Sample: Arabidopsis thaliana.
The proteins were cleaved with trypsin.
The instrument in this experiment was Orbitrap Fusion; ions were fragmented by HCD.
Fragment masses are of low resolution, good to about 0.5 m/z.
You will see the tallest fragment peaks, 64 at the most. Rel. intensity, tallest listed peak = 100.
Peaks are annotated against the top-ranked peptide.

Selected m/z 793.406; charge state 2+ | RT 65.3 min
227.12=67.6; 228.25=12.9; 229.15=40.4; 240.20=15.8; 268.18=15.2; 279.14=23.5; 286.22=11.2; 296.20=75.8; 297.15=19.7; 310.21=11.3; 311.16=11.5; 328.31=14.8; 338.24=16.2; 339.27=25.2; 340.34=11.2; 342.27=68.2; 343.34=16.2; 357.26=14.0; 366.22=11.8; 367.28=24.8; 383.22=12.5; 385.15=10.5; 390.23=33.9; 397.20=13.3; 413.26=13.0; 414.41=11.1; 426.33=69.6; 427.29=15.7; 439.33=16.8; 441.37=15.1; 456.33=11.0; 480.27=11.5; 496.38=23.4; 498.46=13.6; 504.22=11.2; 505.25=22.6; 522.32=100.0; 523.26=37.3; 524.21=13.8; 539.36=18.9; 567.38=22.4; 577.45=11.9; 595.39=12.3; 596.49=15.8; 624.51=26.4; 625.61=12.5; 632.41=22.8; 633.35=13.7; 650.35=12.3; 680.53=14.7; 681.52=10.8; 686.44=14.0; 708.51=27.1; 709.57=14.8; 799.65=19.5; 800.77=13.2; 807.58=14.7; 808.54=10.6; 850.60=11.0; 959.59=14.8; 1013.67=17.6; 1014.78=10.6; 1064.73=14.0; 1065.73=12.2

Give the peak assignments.
y2 +YN 296.20, y4 +PE 522.32, y5 +Q 650.35, b2 +LD 229.15, b3 +L 342.27, b4 +V 441.37, b5 +G 498.46, b6 +P 595.39, b7 +I 708.51, b8 +V 807.58, b10 +EQ 1064.73, y2-NH3 279.14, y4-H2O 504.22, y4-NH3 505.25, b5-H2O 480.27, b6-H2O 577.45, a4 413.26, a6 567.38, y4 iso1 523.26, b7 iso1 709.57

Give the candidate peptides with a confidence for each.
LDLVGPIVEQPEYN (prob. 99%)

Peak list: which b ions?
b2, b3, b4, b5, b6, b7, b8 and b10.

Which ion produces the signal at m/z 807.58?
The signal at m/z 807.58 is annotated b8: the first 8 residues (LDLVGPIV), charge 1+.

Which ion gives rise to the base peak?
Assignment for m/z 522.32: y4, i.e. the last 4 residues (PEYN), charge 1+.

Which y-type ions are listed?
y2, y4 and y5.